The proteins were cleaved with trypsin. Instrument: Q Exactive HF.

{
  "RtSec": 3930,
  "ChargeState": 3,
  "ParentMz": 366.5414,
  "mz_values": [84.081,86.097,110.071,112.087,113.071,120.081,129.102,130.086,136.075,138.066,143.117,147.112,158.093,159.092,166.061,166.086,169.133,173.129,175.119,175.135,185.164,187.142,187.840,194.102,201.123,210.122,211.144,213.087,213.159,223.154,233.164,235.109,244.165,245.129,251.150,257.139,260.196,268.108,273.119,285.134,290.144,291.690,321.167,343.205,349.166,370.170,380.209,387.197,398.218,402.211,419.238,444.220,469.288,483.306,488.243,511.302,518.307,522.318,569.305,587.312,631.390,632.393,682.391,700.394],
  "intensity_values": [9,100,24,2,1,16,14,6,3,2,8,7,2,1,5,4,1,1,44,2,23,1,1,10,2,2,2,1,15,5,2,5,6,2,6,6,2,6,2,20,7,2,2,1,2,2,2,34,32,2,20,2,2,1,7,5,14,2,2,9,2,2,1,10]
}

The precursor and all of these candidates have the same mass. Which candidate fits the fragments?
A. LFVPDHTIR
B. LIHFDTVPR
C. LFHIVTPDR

LFHIVTPDR, labeled C. The number of matched b and y ions is 3 for A, 3 for B and 9 for C.

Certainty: 0.99
Peaks accounted for:
y1	175.119
y2	290.144
y3	387.197
y3 2+	194.102
y4	488.243
y5	587.312
y6	700.394
b3	398.218
b4	511.302
y1-NH3	158.093
y2-NH3	273.119
y3-NH3	370.170
y5-H2O	569.305
y6-H2O	682.391
b3-H2O	380.209
a2	233.164
a4	483.306
int(VT-CO)	173.129
int(IV-CO)	185.164
int(VT)	201.123
int(PD)	213.087
int(IV)	213.159
int(HI-CO)	223.154
int(HI)	251.150
int(FH-CO)	257.139
int(FH)	285.134
imm L/I	86.097
imm H	110.071
imm R-NH3	112.087
imm F	120.081